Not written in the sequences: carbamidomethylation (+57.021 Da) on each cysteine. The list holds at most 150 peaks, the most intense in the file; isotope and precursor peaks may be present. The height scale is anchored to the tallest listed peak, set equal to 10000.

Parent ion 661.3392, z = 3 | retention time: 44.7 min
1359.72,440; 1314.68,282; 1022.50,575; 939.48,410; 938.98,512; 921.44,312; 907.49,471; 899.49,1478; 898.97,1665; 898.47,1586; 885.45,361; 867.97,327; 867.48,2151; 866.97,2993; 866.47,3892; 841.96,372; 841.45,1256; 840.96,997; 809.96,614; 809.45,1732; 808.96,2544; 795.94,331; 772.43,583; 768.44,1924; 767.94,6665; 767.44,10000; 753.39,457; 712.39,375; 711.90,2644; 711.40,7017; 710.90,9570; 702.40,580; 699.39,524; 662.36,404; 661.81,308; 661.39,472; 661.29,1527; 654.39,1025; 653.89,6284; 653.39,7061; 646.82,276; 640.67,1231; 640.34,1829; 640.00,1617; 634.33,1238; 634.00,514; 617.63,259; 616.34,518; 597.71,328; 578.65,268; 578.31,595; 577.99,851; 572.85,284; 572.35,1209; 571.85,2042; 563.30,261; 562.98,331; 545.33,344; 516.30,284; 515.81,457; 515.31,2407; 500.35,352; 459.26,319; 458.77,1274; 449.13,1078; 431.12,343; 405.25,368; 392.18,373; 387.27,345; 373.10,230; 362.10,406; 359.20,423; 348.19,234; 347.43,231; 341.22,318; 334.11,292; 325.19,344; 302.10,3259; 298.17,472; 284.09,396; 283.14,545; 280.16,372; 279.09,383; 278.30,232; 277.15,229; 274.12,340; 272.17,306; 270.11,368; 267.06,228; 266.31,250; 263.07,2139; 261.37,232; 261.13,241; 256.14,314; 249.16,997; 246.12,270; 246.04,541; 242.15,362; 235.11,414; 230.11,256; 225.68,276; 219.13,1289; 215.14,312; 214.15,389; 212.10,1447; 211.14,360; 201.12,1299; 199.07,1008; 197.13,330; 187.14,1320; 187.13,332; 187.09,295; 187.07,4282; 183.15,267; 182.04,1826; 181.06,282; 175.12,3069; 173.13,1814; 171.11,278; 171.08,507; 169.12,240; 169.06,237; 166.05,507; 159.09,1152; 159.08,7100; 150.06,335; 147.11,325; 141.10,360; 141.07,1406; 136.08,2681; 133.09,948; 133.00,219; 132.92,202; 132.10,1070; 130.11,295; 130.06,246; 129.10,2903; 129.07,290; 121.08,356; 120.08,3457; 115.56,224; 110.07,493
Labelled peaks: y1 (175.12), y8²⁺ (458.77), y9²⁺ (515.31), y10²⁺ (571.85), y11²⁺ (653.39), y12²⁺ (710.90), y13²⁺ (767.44), y14²⁺ (840.96), y15²⁺ (898.47), b2 (187.07), b3 (302.10), b4 (449.13), y6-NH3 (699.39), y14-CH4SO²⁺ (808.96), y15-CH4SO²⁺ (866.47), b2-H2O (169.06), b3-H2O (284.09), b4-H2O (431.12), a2 (159.08), prec-CH4SO³⁺ (640.00), int. LG (171.11), int. LS-CO (173.13), int. LS (201.12), int. QI-CO (214.15), int. QI (242.15), int. YL-CO (249.16), int. M(+15.99)L (261.13), int. DM(+15.99) (263.07), int. YL (277.15), int. DY (279.09), int. ADM(+15.99) (334.11), int. LDY (392.18), immonium Y (136.08), y8²⁺ iso1 (459.26), y9²⁺ iso1 (515.81), y10²⁺ iso1 (572.35), y10²⁺ iso2 (572.85), prec-CH4SO³⁺ iso1 (640.34), prec-CH4SO³⁺ iso2 (640.67), y11²⁺ iso1 (653.89), y11²⁺ iso2 (654.39), y12²⁺ iso1 (711.40), y12²⁺ iso2 (711.90), y12²⁺ iso3 (712.39), y13²⁺ iso1 (767.94), y13²⁺ iso2 (768.44), y14-CH4SO²⁺ iso1 (809.45), y14-CH4SO²⁺ iso2 (809.96), y14²⁺ iso1 (841.45), y15-CH4SO²⁺ iso1 (866.97), y15-CH4SO²⁺ iso2 (867.48), y15-CH4SO²⁺ iso3 (867.97), y15²⁺ iso1 (898.97)
Peptide call: DADM(+15.99)LDYLLSLGQISRR (prob. 99%)
Molecular formula: C84H140N24O29S; Precursor mass error: +1.0 ppm; Intensity explained: 70%; Bonds covered: 9 of 16; Taxon: Homo sapiens; Measured neutral mass: 1980.996 Da; Order not shown by the fragments: D1-A2, S10-R16

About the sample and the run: Taxonomy: Homo sapiens. The sample: material: urine; clinical group: healthy; extract: protein fraction (ultrafiltration retentate, digested); fraction: fraction 6; method: LC-MS/MS, Q Exactive. Fragmentation type: HCD.